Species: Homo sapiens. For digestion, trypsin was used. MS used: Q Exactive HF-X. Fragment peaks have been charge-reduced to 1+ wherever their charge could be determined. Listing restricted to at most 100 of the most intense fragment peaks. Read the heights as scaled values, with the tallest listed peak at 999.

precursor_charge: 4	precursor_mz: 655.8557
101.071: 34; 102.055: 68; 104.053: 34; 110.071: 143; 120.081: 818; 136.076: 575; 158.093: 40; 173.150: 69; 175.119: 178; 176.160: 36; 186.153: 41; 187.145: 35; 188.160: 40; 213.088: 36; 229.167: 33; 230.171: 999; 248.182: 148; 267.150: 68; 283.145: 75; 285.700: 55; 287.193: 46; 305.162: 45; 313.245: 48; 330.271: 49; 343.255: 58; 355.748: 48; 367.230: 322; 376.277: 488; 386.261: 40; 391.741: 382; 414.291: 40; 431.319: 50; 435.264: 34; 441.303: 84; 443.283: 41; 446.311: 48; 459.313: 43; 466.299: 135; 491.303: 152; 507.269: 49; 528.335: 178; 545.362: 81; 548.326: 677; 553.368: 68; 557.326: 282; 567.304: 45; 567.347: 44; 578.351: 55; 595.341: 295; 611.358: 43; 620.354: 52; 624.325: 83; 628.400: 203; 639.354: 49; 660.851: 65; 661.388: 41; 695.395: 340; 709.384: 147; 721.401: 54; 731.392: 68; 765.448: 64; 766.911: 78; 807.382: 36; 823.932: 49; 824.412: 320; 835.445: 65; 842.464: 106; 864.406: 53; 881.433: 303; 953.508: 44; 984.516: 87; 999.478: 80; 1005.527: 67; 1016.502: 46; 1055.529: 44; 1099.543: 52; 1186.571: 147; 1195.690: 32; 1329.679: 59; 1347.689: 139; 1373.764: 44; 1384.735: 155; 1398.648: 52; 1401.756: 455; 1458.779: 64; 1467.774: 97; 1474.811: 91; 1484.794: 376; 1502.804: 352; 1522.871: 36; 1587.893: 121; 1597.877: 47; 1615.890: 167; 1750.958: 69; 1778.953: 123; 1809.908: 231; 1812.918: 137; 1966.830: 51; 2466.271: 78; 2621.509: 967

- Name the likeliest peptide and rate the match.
  * [TMT6plex]-HVENDGYK[TMT6plex]TIYFFGDK[TMT6plex] (0.99)

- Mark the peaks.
  230.171  whole tag
120.081  immonium F
548.326  y3+
136.076  immonium Y
376.277  y1+
1401.756  b8+
1484.794  b9-H2O+
1502.804  b9+
695.395  y4+
367.230  b1+
824.412  b5+
881.433  b6+
595.341  b3+
1615.890  b10+
1384.735  b8-NH3+
491.303  y2+
709.384  b4+
110.071  immonium H
466.299  b2+
1778.953  b11+
1587.893  a10+
842.464  y5+
1474.811  a9+
441.303  internal K[TMT6plex]T-H2O
1750.958  a11+
102.055  immonium E
1005.527  y6+
578.351  internal GYK[TMT6plex]
864.406  b6-NH3+
431.319  internal K[TMT6plex]T-CO
1597.877  b10-H2O+
1373.764  a8+
567.347  a3+
459.313  internal K[TMT6plex]T
807.382  b5-NH3+

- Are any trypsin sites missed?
  1 missed: after K8.

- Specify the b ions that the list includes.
  b1, b2, b3, b4, b5, b6, b8, b9, b10 and b11.

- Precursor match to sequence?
  The calculated m/z comes out at 655.8558, for an error of -0.2 ppm.